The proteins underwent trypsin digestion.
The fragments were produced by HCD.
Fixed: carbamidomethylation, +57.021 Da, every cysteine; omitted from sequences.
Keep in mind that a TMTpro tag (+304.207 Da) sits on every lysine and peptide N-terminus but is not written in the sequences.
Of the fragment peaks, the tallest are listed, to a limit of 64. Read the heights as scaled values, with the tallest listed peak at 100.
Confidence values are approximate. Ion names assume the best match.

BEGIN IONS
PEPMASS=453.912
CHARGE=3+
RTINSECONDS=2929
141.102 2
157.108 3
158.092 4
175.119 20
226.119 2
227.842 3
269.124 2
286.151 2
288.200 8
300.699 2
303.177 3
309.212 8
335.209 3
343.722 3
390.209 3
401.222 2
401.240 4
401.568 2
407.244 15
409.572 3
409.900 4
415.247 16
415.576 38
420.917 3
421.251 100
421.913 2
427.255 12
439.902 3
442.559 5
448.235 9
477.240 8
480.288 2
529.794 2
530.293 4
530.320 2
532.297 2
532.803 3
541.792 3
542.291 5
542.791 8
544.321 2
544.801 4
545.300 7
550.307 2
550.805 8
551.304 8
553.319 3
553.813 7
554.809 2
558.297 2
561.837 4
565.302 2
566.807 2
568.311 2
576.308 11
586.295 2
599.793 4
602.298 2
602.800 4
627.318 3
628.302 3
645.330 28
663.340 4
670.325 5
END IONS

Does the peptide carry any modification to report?
Yes. On the peptide: phosphorylation on S3.

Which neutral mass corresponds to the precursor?
A neutral mass of 1358.714 Da follows from (m/z − 1.00728) × 3.

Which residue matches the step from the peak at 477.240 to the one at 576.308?
The spacing comes out at 99.068. That corresponds to valine (V), residue mass 99.068.

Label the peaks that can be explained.
y1 +R at 175.119; y2 +Q at 303.177; y3 +S at 390.209; y4 +S at 477.240; y5 +V at 576.308; b2++ +RR at 309.212; y1-H2O at 157.108; y1-NH3 at 158.092; y2-NH3 at 286.151; y5-H2O at 558.297; y6-H3PO4 at 645.330; y7-H3PO4++ at 401.222; b2-NH3++ at 300.699; b3-H3PO4++ at 343.722; b6-H3PO4++ at 480.288; b7-H3PO4++ at 544.321; parent-H3PO4+++ at 421.251; parent-NH3+++ at 448.235

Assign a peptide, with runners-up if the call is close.
RRS[+79.9663]VSSQR
How sure: 99%

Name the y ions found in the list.
y1, y2, y3, y4 and y5.

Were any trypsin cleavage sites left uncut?
Yes: after R1 and R2 (2 in all).

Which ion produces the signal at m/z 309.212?
What appears at m/z 309.212 is b2++, namely the first 2 residues (RR), charge 2+.

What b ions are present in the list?
b2.